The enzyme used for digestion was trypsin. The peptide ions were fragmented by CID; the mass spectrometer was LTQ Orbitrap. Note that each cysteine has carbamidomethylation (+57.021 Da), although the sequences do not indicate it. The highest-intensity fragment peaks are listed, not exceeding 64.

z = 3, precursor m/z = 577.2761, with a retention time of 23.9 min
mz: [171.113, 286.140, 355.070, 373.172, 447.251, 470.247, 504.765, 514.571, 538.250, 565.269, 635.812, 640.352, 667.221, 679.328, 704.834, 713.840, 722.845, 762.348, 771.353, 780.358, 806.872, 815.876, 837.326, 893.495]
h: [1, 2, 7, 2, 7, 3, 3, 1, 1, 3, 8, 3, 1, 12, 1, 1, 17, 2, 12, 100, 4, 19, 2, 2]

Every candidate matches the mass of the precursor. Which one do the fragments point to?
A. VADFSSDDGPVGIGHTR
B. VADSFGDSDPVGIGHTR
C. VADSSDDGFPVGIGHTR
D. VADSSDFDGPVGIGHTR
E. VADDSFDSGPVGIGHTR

Candidate D.

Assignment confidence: confident, 99%
Ions assigned:
* 171.113 = b2
* 286.140 = b3
* 373.172 = b4
* 447.251 = y9²⁺
* 470.247 = y4
* 504.765 = y10²⁺
* 635.812 = y12²⁺
* 640.352 = y6
* 679.328 = y13²⁺
* 713.840 = y14-H2O²⁺
* 722.845 = y14²⁺
* 771.353 = y15-H2O²⁺
* 780.358 = y15²⁺
* 806.872 = y16-H2O²⁺
* 815.876 = y16²⁺
* 837.326 = b8
* 893.495 = y9